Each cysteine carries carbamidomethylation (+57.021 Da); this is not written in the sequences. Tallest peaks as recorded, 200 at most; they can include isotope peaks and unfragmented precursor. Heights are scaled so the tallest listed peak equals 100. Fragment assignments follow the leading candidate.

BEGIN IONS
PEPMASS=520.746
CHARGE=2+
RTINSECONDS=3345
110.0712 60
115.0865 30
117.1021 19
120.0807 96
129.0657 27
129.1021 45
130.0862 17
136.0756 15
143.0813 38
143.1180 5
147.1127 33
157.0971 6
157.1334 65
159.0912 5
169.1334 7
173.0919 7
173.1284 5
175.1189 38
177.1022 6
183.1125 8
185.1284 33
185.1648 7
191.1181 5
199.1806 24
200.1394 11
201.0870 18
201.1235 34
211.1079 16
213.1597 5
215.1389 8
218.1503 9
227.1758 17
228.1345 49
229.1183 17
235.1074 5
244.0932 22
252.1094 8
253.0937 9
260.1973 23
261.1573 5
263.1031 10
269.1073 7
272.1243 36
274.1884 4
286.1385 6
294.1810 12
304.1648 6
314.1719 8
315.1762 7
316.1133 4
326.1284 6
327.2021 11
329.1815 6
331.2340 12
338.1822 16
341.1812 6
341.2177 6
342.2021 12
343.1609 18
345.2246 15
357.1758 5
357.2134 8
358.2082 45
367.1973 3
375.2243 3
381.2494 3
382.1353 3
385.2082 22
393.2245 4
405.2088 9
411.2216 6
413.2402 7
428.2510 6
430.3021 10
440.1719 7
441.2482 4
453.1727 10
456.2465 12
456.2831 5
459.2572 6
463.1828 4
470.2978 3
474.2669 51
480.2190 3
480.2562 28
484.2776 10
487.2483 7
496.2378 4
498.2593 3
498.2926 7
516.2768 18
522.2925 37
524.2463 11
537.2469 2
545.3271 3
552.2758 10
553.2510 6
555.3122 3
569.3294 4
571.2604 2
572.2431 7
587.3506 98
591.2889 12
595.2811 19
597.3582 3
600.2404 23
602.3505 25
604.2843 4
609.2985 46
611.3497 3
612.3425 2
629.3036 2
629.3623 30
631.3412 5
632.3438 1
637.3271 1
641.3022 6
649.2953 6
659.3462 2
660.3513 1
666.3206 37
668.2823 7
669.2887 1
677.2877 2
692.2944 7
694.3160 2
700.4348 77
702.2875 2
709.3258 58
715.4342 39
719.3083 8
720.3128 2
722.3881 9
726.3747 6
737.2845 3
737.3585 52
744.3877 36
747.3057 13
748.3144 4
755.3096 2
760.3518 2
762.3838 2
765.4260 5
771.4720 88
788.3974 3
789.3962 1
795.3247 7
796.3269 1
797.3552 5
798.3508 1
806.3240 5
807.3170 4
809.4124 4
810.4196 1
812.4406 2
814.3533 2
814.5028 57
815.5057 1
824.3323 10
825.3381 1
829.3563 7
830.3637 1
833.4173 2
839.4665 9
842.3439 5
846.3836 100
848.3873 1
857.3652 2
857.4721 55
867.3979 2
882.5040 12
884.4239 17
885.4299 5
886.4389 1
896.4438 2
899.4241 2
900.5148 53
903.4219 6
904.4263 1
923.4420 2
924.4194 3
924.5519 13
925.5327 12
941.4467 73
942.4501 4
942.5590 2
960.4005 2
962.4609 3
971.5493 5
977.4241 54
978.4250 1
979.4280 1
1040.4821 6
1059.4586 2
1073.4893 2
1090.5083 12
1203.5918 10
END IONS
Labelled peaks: {"147.1127": "y1", "294.1810": "y2", "441.2482": "y3", "788.3974": "y6", "903.4219": "y7", "253.0937": "b2", "382.1353": "b3", "453.1727": "b4", "600.2404": "b5", "747.3057": "b6", "129.1021": "y1-H2O", "130.0862": "y1-NH3", "572.2431": "a5", "1040.4821": "p", "110.0712": "imm(H)", "120.0807": "imm(F)", "748.3144": "b6 isotope", "789.3962": "y6 isotope", "904.4263": "y7 isotope"}
Possible sequences:
1. HDEAFFFK: 90%
Mods: none
Molecular formula: C51H65N11O13
Monoisotopic mass: 1039.4763 Da
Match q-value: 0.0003
Observed mass: 1039.477 Da
Probably co-isolated: VQVIGDVIAK [z=2] - y2 218.1503, b2 228.1345, b3 327.2021, y3 331.2340, y4 430.3021, y5 545.3271, y6 602.3505, y7 715.4342, y8 814.5028, y9 942.5590

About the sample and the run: Enzyme: trypsin. Analysis was carried out on Orbitrap Exploris 480.